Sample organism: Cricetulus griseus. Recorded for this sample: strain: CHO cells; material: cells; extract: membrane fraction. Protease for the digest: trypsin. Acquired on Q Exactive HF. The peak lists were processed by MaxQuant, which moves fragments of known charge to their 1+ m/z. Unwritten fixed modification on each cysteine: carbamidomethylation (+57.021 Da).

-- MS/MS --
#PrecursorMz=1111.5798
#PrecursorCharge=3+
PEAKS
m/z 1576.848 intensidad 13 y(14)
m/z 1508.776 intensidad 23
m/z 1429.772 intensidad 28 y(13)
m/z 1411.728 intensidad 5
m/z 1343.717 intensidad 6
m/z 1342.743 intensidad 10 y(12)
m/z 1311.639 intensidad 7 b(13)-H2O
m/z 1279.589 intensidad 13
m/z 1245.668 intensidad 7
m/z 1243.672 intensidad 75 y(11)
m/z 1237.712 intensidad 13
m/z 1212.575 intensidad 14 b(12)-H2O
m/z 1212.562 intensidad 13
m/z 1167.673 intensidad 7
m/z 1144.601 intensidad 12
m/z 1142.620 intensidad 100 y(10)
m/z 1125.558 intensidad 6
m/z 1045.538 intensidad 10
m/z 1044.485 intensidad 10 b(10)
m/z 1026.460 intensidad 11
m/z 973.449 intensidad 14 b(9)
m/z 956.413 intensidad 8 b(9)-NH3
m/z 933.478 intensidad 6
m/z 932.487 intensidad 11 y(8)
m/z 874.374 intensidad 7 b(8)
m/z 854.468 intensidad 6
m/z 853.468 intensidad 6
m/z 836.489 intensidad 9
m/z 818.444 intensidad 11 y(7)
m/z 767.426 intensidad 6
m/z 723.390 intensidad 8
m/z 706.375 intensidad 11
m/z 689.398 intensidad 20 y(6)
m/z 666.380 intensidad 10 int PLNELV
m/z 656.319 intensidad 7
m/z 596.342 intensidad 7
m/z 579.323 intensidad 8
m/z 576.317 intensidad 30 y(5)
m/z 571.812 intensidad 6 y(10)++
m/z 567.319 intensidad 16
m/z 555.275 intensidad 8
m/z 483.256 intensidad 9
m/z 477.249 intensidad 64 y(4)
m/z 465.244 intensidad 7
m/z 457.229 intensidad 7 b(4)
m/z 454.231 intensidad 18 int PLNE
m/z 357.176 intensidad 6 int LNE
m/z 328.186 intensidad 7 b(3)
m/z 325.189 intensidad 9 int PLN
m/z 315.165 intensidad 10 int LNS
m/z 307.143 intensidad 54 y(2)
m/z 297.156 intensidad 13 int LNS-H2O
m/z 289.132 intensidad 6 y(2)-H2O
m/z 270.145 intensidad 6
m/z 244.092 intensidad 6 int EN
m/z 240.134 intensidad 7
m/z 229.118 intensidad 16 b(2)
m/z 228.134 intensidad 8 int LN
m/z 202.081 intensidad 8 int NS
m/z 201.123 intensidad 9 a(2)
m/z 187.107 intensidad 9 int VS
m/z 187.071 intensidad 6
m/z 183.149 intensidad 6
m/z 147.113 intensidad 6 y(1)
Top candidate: LDVENSSEVAVSVLNSLFSVTPLNELVGICK
ID confidence: near certain, 99%
Mods: only the fixed ones; Precursor error: -1.4 ppm; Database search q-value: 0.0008; Precursor neutral mass: 3331.718 Da; Order taken from the database: L1-D2, N5-E8, V11-L17, P22-L23, G28-I29